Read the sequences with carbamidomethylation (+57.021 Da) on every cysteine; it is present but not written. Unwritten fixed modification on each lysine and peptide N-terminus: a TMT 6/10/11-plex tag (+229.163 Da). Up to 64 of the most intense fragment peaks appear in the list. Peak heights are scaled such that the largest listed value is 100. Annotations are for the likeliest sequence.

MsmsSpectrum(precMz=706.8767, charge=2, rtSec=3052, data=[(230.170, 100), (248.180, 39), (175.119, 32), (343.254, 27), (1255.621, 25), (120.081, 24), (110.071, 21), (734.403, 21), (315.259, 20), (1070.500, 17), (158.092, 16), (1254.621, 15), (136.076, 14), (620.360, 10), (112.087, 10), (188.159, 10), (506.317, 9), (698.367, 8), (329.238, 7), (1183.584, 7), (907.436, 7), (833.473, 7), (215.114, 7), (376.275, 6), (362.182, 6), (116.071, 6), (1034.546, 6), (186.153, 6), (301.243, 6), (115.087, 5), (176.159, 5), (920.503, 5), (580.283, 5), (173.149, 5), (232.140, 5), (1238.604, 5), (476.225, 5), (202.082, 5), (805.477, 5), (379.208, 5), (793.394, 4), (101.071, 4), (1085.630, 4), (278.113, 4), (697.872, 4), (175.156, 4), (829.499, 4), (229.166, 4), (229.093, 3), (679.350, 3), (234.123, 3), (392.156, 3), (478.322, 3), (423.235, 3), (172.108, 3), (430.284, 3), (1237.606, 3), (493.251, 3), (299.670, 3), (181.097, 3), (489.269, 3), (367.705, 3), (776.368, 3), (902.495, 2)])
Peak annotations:
175.12  y_1 +R
232.14  y_2 +G
379.21  y_3 +F
493.25  y_4 +N
580.28  y_5 +S
679.35  y_6 +V
793.39  y_7 +N
907.44  y_8 +N
1070.50  y_9 +Y
343.25  b_1 +L
506.32  b_2 +Y
620.36  b_3 +N
734.40  b_4 +N
833.47  b_5 +V
920.50  b_6 +S
1034.55  b_7 +N
158.09  y_1-NH3
215.11  y_2-NH3
362.18  y_3-NH3
476.23  y_4-NH3
776.37  y_7-NH3
902.50  b_6-H2O
315.26  a_1
478.32  a_2
805.48  a_5
697.87  parent-H2O++
698.37  parent-NH3++
202.08  int. SN
229.09  int. NN
278.11  int. YN
392.16  int. YNN
112.09  immonium R-NH3
120.08  immonium F
136.08  immonium Y
230.17  cleaved tag
Putative IDs:
#1 LYNNVSNFGR (prob. 99%)
Modified residues: only the fixed ones; Elemental formula: C60[13C]4H98N17[15N]O18; Precursor error: -1.6 ppm; Matched intensity: 66%; Neutral mass: 1411.739 Da

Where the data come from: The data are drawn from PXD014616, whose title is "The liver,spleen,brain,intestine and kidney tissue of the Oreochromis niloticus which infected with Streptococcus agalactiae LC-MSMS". Sample from Oreochromis niloticus niloticus. Conditions of this sample: fraction: 10. For digestion, trypsin was used. Instrument: Q Exactive; fragmentation: HCD.